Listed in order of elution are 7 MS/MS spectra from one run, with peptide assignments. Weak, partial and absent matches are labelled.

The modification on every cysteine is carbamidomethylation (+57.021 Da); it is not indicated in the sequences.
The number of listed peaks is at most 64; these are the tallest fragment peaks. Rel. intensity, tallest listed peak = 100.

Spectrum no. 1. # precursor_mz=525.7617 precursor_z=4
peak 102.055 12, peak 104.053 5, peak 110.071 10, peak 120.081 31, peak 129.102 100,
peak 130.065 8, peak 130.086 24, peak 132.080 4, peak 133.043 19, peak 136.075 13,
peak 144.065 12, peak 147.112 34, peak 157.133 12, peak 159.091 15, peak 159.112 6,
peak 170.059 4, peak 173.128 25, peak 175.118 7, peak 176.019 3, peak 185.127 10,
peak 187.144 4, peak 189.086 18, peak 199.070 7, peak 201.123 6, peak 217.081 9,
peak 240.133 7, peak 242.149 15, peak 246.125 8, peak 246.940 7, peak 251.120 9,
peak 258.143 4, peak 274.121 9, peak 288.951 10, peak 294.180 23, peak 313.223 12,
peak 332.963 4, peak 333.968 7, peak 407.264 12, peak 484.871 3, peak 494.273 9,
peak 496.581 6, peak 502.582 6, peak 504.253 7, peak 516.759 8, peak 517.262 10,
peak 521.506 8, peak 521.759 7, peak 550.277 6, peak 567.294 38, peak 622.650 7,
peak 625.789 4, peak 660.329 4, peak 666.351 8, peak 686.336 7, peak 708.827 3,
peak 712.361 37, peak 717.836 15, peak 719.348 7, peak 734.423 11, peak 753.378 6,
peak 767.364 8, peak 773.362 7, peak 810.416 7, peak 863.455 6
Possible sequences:
#1 DTEKKDQSKTEGSVCLFK - fairly high, 90%
PTMs: only the fixed ones | Neutral mass: 2099.018 Da
Peak assignments:
| m/z | ion |
|---|---|
| 147.11 | y1+ |
| 294.18 | y2+ |
| 407.26 | y3+ |
| 567.29 | y4+ |
| 810.42 | y7+ |
| 217.08 | b2+ |
| 717.84 | b13++ |
| 767.36 | b14++ |
| 129.10 | y1-H2O+ |
| 130.09 | y1-NH3+ |
| 199.07 | b2-H2O+ |
| 521.76 | b9-H2O++ |
| 708.83 | b13-H2O++ |
| 189.09 | a2+ |
| 521.51 | parent-NH3++++ |
| 102.06 | immonium E |
| 120.08 | immonium F |
| 133.04 | immonium C(cam) |

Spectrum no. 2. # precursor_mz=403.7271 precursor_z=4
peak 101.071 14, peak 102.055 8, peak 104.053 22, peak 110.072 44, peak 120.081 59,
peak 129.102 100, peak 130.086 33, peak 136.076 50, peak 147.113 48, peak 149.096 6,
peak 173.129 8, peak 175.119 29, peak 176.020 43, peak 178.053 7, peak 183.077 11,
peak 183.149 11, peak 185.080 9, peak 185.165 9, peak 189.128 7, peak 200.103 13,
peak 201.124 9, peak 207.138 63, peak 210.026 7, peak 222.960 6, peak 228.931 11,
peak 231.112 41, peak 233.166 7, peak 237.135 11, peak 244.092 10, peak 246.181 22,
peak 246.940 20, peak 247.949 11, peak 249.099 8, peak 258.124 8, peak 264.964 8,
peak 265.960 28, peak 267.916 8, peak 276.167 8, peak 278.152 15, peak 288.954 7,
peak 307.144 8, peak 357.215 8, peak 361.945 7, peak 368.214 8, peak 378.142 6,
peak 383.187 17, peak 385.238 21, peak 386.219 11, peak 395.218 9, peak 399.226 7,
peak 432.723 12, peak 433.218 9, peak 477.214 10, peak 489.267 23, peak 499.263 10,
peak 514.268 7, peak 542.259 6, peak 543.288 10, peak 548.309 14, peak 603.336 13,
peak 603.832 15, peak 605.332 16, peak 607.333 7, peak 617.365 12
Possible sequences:
#1 QFIQHEVIKNEVK - fairly high, 90%
PTMs: none | Neutral mass: 1610.879 Da
Peak assignments:
| m/z | ion |
|---|---|
| 147.11 | y1+ |
| 246.18 | y2+ |
| 489.27 | y4+ |
| 617.37 | y5+ |
| 548.31 | y9++ |
| 129.10 | y1-H2O+ |
| 130.09 | y1-NH3+ |
| 357.22 | y3-H2O+ |
| 603.34 | y10-H2O++ |
| 603.83 | y10-NH3++ |
| 258.12 | b2-H2O+ |
| 499.26 | b4-H2O+ |
| 383.19 | b6-H2O++ |
| 432.72 | b7-H2O++ |
| 433.22 | b7-NH3++ |
| 101.07 | a1+ |
| 399.23 | parent-H2O++++ |
| 102.06 | immonium E |
| 110.07 | immonium H |
| 120.08 | immonium F |

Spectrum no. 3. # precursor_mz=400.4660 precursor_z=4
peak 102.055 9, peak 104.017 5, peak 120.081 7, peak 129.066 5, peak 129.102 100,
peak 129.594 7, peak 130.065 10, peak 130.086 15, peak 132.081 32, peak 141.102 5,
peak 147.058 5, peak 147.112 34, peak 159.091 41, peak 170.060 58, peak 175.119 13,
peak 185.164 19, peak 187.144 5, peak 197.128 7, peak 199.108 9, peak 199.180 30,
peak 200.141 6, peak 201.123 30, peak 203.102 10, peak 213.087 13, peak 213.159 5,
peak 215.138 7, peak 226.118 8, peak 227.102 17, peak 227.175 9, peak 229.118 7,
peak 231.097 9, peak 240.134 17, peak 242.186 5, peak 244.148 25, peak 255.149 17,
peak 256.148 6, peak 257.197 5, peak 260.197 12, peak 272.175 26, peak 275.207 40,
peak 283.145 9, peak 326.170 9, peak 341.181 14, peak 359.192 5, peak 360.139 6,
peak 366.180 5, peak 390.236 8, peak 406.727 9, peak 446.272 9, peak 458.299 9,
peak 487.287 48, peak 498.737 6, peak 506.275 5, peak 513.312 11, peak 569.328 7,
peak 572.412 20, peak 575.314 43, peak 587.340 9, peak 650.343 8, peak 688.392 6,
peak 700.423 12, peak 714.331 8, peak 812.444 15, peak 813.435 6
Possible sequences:
#1 WITEEKPEVPDKK - high, 99%
PTMs: none | Neutral mass: 1597.835 Da
Peak assignments:
| m/z | ion |
|---|---|
| 147.11 | y1+ |
| 275.21 | y2+ |
| 390.24 | y3+ |
| 487.29 | y4+ |
| 244.15 | y4++ |
| 812.44 | y7+ |
| 406.73 | y7++ |
| 650.34 | y11++ |
| 129.10 | y1-H2O+ |
| 130.09 | y1-NH3+ |
| 257.20 | y2-H2O+ |
| 129.59 | y2-NH3++ |
| 569.33 | y5-NH3+ |
| 498.74 | b8-NH3++ |
| 272.18 | a2+ |
| 326.17 | int. PEV |
| 341.18 | int. PDK |
| 360.14 | int. TEE |
| 102.06 | immonium E |
| 159.09 | immonium W |

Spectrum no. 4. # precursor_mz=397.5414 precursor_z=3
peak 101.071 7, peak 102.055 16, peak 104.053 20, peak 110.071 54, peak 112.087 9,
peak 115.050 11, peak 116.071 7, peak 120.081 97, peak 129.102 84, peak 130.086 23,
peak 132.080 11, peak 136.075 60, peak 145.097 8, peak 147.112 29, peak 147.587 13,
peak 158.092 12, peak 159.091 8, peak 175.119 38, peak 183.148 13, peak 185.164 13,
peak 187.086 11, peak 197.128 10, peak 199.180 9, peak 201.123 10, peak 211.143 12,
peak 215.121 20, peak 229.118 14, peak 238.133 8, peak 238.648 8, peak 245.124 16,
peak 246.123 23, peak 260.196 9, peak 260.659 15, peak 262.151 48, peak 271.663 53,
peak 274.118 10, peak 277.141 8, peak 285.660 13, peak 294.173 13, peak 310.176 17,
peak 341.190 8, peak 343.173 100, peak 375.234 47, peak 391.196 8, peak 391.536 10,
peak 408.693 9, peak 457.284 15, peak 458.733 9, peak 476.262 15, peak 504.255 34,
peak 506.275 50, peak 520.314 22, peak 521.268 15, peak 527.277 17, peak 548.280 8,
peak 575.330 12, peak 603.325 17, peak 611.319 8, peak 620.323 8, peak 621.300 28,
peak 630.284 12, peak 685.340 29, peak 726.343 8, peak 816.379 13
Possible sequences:
#1 HRYLDMISR - high, 99%
PTMs: none | Neutral mass: 1189.602 Da
Peak assignments:
| m/z | ion |
|---|---|
| 175.12 | y1+ |
| 262.15 | y2+ |
| 375.23 | y3+ |
| 506.28 | y4+ |
| 621.30 | y5+ |
| 527.28 | y8++ |
| 147.59 | b2++ |
| 229.12 | b3++ |
| 285.66 | b4++ |
| 685.34 | b5+ |
| 343.17 | b5++ |
| 816.38 | b6+ |
| 408.69 | b6++ |
| 158.09 | y1-NH3+ |
| 245.12 | y2-NH3+ |
| 277.14 | b2-NH3+ |
| 391.54 | parent-H2O+++ |
| 201.12 | int. IS |
| 548.28 | int. RYLD |
| 104.05 | immonium M |
| 110.07 | immonium H |
| 112.09 | immonium R-NH3 |
| 136.08 | immonium Y |

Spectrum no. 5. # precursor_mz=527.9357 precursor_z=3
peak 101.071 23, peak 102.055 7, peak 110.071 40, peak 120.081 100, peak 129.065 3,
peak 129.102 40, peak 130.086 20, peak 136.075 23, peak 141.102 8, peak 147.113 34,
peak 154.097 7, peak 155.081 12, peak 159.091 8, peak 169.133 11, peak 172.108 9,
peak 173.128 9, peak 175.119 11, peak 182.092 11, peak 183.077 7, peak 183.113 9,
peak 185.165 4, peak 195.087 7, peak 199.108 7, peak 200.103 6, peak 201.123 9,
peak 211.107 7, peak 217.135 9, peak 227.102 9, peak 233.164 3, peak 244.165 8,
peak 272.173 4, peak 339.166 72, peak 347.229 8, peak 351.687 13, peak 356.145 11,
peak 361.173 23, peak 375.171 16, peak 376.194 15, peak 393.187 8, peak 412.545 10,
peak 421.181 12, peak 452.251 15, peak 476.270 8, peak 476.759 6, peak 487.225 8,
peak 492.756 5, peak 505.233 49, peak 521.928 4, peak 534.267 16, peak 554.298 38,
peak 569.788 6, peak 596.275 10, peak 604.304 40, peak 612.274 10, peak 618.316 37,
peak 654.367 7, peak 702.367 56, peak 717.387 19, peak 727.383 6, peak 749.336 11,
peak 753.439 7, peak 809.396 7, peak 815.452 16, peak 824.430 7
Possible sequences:
#1 QAFPEGHLPEESLK - high, 99%
PTMs: none | Neutral mass: 1580.785 Da
Peak assignments:
| m/z | ion |
|---|---|
| 147.11 | y1+ |
| 347.23 | y3+ |
| 476.27 | y4+ |
| 702.37 | y6+ |
| 351.69 | y6++ |
| 815.45 | y7+ |
| 476.76 | y8++ |
| 569.79 | y10++ |
| 618.32 | y11++ |
| 412.55 | y11+++ |
| 200.10 | b2+ |
| 129.10 | y1-H2O+ |
| 130.09 | y1-NH3+ |
| 182.09 | b2-H2O+ |
| 183.08 | b2-NH3+ |
| 612.27 | b6-H2O+ |
| 749.34 | b7-H2O+ |
| 375.17 | b7-H2O++ |
| 101.07 | a1+ |
| 172.11 | a2+ |
| 521.93 | parent-H2O+++ |
| 173.13 | int. SL-CO |
| 183.11 | int. SL-H2O |
| 195.09 | int. GH |
| 199.11 | int. PE-CO |
| 201.12 | int. SL |
| 227.10 | int. PE |
| 356.15 | int. PEE |
| 421.18 | int. PEGH |
| 534.27 | int. PEGHL |
| 102.06 | immonium E |
| 110.07 | immonium H |
| 120.08 | immonium F |

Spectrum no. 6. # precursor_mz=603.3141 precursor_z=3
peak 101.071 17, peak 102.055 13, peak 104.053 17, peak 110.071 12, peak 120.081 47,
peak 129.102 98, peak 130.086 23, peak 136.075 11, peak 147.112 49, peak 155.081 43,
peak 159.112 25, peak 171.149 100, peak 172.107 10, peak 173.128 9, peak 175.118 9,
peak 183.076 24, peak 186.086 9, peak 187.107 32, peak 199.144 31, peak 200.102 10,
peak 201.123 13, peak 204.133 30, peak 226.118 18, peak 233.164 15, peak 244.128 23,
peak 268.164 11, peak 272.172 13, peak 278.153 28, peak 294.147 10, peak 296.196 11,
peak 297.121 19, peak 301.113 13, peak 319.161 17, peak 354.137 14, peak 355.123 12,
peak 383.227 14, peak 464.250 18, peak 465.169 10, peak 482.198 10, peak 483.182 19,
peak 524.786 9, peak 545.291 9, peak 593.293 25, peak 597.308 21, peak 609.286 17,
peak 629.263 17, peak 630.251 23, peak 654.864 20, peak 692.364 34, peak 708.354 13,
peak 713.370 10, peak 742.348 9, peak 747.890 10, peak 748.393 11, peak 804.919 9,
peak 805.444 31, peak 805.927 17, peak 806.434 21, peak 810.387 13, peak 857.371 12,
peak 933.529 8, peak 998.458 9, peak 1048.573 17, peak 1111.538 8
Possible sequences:
#1 QAN[Deamidated]GQFIDKLVESVMK - medium, 70%
#2 QANGQ[Deamidated]FIDKLVESVMK - very low, 30%
Same sequence; the site is what is uncertain.
Neutral mass: 1806.920 Da
Peak assignments under the best match:
| m/z | ion |
|---|---|
| 147.11 | y1+ |
| 278.15 | y2+ |
| 464.25 | y4+ |
| 593.29 | y5+ |
| 692.36 | y6+ |
| 805.44 | y7+ |
| 933.53 | y8+ |
| 1048.57 | y9+ |
| 524.79 | y9++ |
| 654.86 | y11++ |
| 804.92 | y14++ |
| 200.10 | b2+ |
| 129.10 | y1-H2O+ |
| 130.09 | y1-NH3+ |
| 183.08 | b2-NH3+ |
| 297.12 | b3-H2O+ |
| 354.14 | b4-H2O+ |
| 355.12 | b4-NH3+ |
| 482.20 | b5-H2O+ |
| 483.18 | b5-NH3+ |
| 629.26 | b6-H2O+ |
| 630.25 | b6-NH3+ |
| 742.35 | b7-H2O+ |
| 857.37 | b8-H2O+ |
| 101.07 | a1+ |
| 172.11 | a2+ |
| 597.31 | parent-H2O+++ |
| 159.11 | int. SV-CO |
| 186.09 | int. GQ |
| 187.11 | int. SV |
| 244.13 | int. DK |
| 301.11 | int. N[Deamidated]GQ |
| 102.06 | immonium E |
| 104.05 | immonium M |
| 120.08 | immonium F |

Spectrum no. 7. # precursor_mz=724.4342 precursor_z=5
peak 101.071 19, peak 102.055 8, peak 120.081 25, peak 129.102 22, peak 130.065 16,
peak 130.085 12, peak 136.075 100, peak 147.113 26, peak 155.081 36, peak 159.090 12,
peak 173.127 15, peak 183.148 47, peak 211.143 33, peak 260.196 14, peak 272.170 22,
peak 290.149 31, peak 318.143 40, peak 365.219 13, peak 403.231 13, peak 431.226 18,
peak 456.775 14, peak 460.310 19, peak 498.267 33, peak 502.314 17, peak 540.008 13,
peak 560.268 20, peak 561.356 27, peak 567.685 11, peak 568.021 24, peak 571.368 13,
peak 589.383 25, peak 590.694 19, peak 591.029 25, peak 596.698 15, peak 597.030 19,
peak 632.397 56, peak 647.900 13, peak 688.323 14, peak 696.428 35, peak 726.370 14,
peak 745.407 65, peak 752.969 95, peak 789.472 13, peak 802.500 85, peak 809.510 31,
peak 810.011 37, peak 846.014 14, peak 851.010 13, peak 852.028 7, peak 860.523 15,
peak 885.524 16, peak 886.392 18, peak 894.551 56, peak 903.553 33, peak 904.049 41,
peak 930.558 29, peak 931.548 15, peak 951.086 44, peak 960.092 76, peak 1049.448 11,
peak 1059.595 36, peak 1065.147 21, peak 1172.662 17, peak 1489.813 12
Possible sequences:
#1 LPHKLPPLREPILLTSLPLPGYLEQGIATSLIK - high, 99%
PTMs: none | Neutral mass: 3617.135 Da
Peak assignments:
| m/z | ion |
|---|---|
| 147.11 | y1+ |
| 260.20 | y2+ |
| 460.31 | y4+ |
| 561.36 | y5+ |
| 632.40 | y6+ |
| 802.50 | y8+ |
| 930.56 | y9+ |
| 1059.60 | y10+ |
| 1489.81 | y14+ |
| 745.41 | y14++ |
| 211.14 | b2+ |
| 589.38 | b5+ |
| 696.43 | b12++ |
| 752.97 | b13++ |
| 502.31 | b13+++ |
| 809.51 | b14++ |
| 540.01 | b14+++ |
| 903.55 | b16++ |
| 960.09 | b17++ |
| 1065.15 | b19++ |
| 129.10 | y1-H2O+ |
| 130.09 | y1-NH3+ |
| 456.78 | y9-H2O++ |
| 571.37 | b5-H2O+ |
| 894.55 | b16-H2O++ |
| 951.09 | b17-H2O++ |
| 183.15 | a2+ |
| 155.08 | int. PG |
| 318.14 | int. PGY |
| 365.22 | int. PLPG |
| 431.23 | int. LPGY |
| 560.27 | int. PGYLE |
| 688.32 | int. PGYLEQ |
| 101.07 | immonium Q |
| 102.06 | immonium E |
| 136.08 | immonium Y |
| 810.01 | b14++ isotope |
| 904.05 | b16++ isotope |

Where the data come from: Origin (species): Homo sapiens. Sample details: material: ejaculated spermatozoa. Protein digestion was performed with trypsin. The method of fragmentation was HCD.